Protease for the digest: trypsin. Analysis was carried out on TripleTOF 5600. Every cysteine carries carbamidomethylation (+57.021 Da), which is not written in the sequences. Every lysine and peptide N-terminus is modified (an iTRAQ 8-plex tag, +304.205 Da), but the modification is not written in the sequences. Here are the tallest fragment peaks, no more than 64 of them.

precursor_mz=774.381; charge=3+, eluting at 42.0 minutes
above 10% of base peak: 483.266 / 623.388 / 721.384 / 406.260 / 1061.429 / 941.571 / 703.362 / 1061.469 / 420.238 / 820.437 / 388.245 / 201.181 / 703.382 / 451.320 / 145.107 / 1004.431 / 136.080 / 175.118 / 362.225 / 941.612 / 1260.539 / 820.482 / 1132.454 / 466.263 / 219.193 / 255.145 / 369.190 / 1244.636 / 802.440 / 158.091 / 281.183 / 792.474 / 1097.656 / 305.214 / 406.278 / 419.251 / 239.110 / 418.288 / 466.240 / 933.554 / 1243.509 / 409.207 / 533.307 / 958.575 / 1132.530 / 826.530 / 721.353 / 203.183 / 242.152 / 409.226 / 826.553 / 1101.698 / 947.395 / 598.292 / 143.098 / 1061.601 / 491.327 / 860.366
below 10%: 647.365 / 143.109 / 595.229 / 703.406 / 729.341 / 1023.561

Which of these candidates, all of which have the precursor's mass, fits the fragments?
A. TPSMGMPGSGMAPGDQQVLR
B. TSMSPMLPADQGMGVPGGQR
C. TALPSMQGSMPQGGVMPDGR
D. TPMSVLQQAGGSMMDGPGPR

D. Matched b and y ions by option: 3 for A, 2 for B, 2 for C and 13 for D.

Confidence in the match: 99%
Ions assigned: 158.091 (y1-NH3), 175.118 (y1), 255.145 (y2-NH3), 305.214 (tag ion), 406.260 (b1), 409.226 (y4-NH3), 466.240 (y5-NH3), 483.266 (y5), 598.292 (y6), 703.382 (b4-H2O), 721.384 (b4), 729.341 (y7), 802.440 (b5-H2O), 860.366 (y8), 933.554 (b6), 947.395 (y9), 1004.431 (y10), 1061.469 (y11), 1061.601 (b7), 1243.509 (y13-NH3), 1260.539 (y13)